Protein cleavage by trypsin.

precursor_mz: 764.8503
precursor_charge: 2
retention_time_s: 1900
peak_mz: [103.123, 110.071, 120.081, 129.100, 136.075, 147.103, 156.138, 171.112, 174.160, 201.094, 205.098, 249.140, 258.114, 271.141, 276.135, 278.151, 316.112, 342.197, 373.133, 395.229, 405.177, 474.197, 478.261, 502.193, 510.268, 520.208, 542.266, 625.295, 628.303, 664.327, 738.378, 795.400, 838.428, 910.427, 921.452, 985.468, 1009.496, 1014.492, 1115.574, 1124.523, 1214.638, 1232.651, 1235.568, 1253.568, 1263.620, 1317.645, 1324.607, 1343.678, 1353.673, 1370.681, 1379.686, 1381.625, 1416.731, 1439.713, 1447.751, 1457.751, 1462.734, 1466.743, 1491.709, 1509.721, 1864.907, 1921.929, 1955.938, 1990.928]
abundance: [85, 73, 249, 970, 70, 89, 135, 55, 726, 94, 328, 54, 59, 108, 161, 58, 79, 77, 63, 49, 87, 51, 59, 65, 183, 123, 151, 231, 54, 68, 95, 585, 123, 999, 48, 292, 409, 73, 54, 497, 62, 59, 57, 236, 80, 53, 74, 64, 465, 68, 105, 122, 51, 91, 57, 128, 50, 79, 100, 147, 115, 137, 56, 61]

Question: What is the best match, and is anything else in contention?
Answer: FGAEDVDGIDTAYR
Assignment confidence: very strong, 99%

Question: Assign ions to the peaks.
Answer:
120.08: F immonium
136.08: Y immonium
171.11: GI internal
205.10: b2
276.14: b3
316.11: AED internal
373.13: GAED internal
405.18: b4
502.19: b5-18
510.27: y4
520.21: b5
625.30: y5
738.38: y6
795.40: y7
910.43: y8
1009.50: y9
1124.52: y10
1253.57: y11
1324.61: y12
1381.63: y13

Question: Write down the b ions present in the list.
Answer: b2, b3, b4 and b5.